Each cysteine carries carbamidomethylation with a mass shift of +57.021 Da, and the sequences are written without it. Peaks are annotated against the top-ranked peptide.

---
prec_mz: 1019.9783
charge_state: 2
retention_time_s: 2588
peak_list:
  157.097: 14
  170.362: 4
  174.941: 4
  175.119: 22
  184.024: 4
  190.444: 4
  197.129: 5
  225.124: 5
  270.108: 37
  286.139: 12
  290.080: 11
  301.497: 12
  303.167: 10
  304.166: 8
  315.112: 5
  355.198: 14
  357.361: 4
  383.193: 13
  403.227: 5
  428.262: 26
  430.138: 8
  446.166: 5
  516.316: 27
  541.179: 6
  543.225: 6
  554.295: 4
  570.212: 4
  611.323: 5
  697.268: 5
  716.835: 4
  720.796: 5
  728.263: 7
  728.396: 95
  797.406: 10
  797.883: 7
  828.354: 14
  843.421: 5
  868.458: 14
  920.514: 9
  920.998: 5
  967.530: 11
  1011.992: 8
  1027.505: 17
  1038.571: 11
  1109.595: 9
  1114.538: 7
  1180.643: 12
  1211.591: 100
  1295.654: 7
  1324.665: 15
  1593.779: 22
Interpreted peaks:
ion	m/z
y1 +R	175.119
y2 +E	304.166
y3 +V	403.227
y4 +L	516.316
y6 +PD	728.396
y7 +D	843.421
y9 +PS	1027.505
y10 +S	1114.538
y11 +P	1211.591
y12 +L	1324.665
y15 +PGD	1593.779
b2 +GV	157.097
b3 +E	286.139
b4 +C	446.166
b5 +P	543.225
b8 +GDL	828.354
b7-H2O	697.268
int PGD	270.108
int EC	290.080
int CPG	315.112
int PGDL	383.193
int CPGD	430.138
Match: GVECPGDLPSPSDPDLVER (prob. 99%)
Modifications: only the fixed ones
Molecular formula: C85H135N23O33S
Mass error: +5.3 ppm
Matched intensity: 66%
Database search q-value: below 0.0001
Protein: Quinolinate synthase (nadA, A0ABY6I776)
Observed mass: 2037.942 Da
Order not fixed by the main ion series: G1-V2, G6-D7, P11-S12, P14-D15

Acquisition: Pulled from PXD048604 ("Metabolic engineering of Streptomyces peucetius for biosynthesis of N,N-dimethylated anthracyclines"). The sample comes from Streptomyces peucetius subsp. caesius. Proteolysis was carried out with trypsin. Tandem mass spectra were obtained on Q Exactive HF by means of HCD fragmentation.